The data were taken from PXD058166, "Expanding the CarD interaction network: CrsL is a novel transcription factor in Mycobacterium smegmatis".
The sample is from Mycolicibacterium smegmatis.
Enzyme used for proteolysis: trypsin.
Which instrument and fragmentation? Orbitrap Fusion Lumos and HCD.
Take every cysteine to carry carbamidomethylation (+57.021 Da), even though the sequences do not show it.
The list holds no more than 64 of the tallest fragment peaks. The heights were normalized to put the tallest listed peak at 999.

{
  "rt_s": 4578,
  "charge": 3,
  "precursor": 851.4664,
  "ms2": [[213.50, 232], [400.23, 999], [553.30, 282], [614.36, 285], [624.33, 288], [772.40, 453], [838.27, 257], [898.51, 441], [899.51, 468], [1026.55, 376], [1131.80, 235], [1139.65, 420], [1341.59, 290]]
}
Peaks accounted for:
- 400.23: y3
- 614.36: y5
- 898.51: y8
- 1026.55: y9
- 1139.65: y10
- 553.30: b6-H2O
- 624.33: b7-H2O
- 899.51: y8 M+1
Proposed peptide: DLGATLAPQSAFQLLQGVQTLPQR, 60%
Neutral mass: 2551.377 Da